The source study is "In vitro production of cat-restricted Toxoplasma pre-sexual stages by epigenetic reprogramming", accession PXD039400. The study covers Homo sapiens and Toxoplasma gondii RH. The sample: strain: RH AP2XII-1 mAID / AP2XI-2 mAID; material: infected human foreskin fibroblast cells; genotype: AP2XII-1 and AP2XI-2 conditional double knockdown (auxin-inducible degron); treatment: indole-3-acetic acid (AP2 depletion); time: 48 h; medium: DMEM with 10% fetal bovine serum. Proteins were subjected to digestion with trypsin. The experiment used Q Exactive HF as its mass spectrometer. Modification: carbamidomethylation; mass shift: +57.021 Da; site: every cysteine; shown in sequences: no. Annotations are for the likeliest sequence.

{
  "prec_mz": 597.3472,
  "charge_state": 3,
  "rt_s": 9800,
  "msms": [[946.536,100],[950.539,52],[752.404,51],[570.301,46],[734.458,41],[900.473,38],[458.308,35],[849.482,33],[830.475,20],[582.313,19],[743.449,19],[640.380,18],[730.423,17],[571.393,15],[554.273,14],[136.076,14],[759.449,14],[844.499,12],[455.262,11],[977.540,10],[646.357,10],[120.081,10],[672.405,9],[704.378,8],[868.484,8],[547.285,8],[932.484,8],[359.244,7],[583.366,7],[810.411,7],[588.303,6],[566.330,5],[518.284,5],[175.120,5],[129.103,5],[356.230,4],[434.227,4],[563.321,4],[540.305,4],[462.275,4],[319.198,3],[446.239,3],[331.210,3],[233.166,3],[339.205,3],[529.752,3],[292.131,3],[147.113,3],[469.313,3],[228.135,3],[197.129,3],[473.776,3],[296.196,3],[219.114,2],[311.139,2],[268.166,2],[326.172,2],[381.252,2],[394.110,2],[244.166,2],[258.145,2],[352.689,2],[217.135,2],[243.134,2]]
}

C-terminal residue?
Arginine (R)

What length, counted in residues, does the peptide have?
A total of 16 residues.

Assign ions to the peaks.
175.120 y1 | 359.244 y3 | 458.308 y4 | 571.393 y5 | 734.458 y6 | 849.482 y7 | 946.536 y8 | 473.776 y8^2 | 462.275 b4 | 672.405 b6 | 743.449 b7 | 844.499 b8 | 268.166 IGP internal | 339.205 GPIA internal | 381.252 IGPI internal | 588.303 PDYIV internal | 136.076 Imm-Y

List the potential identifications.
KYIGPIATPDYIVIAR
Probability: 99%

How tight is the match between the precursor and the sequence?
The m/z calculates to 597.3452, so the error is +3.3 ppm.

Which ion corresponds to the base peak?
It is y8 at m/z 946.536: the last 8 residues (PDYIVIAR), charge 1+.